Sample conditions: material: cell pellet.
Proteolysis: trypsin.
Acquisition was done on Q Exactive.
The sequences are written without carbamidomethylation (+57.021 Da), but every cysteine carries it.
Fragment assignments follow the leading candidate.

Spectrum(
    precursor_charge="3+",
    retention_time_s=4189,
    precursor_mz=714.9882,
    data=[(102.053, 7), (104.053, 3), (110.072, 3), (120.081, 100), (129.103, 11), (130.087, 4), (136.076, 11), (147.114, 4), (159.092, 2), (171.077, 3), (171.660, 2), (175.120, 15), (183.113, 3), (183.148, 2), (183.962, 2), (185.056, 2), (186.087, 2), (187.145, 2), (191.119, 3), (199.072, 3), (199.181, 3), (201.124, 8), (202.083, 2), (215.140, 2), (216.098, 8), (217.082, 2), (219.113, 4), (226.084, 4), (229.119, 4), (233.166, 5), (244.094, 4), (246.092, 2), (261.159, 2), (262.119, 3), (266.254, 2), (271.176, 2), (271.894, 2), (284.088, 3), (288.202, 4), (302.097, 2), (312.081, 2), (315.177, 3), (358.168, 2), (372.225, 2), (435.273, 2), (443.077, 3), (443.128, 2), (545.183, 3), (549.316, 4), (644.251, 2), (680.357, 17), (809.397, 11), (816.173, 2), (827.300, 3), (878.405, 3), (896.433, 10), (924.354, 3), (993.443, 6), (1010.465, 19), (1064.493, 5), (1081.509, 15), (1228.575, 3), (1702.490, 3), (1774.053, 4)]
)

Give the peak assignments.
- y1 +R, 175.120
- y2 +I, 288.202
- y3 +F, 435.273
- y4 +N, 549.316
- y5 +M, 680.357
- y6 +E, 809.397
- y7 +S, 896.433
- y8 +N, 1010.465
- y9 +A, 1081.509
- y10 +F, 1228.575
- b2 +NE, 244.094
- b5 +GDE, 545.183
- b6 +V, 644.251
- y2-NH3, 271.176
- y7-H2O, 878.405
- y8-NH3, 993.443
- y9-NH3, 1064.493
- b2-H2O, 226.084
- b3-NH3, 284.088
- b8-NH3, 827.300
- a2, 216.098
- internal-AN, 186.087
- internal-AF-CO, 191.119
- internal-SE-H2O, 199.072
- internal-EV-CO, 201.124
- internal-NS, 202.083
- internal-SE, 217.082
- internal-AF, 219.113
- internal-EV, 229.119
- internal-FI-CO, 233.166
- internal-MN, 246.092
- internal-FI, 261.159
- internal-NF, 262.119
- internal-EGD, 302.097
- M immonium, 104.053
- F immonium, 120.081

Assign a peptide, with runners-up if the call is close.
NEGDEVEAAFANSEMNFIR (0.99)

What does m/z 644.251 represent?
What appears at m/z 644.251 is b6, namely the first 6 residues (NEGDEV), charge 1+.

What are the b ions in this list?
b2, b5 and b6.

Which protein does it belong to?
GMP synthase [glutamine-hydrolyzing] (guaA, A0AAE6M8Q4, Treponema phagedenis), residues 257 to 275.

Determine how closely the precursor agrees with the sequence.
Error +4.8 ppm vs. calculated m/z 714.9847.